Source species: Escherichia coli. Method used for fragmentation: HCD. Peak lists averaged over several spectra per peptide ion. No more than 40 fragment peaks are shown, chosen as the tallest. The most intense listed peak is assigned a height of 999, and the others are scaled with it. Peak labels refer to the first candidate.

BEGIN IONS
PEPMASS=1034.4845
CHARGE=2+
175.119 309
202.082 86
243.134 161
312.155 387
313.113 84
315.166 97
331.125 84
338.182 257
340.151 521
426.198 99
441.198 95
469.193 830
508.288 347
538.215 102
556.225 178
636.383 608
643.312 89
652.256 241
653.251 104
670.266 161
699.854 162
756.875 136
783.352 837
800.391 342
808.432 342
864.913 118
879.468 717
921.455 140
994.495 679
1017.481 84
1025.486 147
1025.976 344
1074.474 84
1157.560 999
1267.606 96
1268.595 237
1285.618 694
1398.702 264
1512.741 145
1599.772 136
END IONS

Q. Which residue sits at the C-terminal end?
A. R, that is, arginine.

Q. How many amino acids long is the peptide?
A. A total of 18 residues.

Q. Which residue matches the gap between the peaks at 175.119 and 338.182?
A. Taking the difference yields 163.063, in agreement with tyrosine (Y), residue mass 163.063.

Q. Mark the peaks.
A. 175.119 is y1+; 338.182 is y2+; 508.288 is y4+; 636.383 is y5+; 808.432 is y7+; 879.468 is y8+; 994.495 is y9+; 1157.560 is y10+; 1285.618 is y11+; 643.312 is y11++; 1398.702 is y12+; 699.854 is y12++; 1512.741 is y13+; 756.875 is y13++; 1599.772 is y14+; 800.391 is y14++; 864.913 is y15++; 921.455 is y16++; 340.151 is b3+; 469.193 is b4+; 556.225 is b5+; 670.266 is b6+; 783.352 is b7+; 1074.474 is b9+; 1267.606 is y11-H2O+; 1268.595 is y11-NH3+; 538.215 is b5-H2O+; 652.256 is b6-H2O+; 312.155 is a3+; 441.198 is a4+; 1025.486 is precursor-H2O++; 1025.976 is precursor-NH3++; 202.082 is internal SN; 243.134 is internal IE; 313.113 is internal ESN-H2O; 315.166 is internal SNL; 331.125 is internal ESN; 653.251 is b6-H2O+ iso1

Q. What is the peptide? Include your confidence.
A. Q[Gln->pyro-Glu]DIESNLQYDAGDKGIYR
How sure: 0.99
Alternatives: nothing close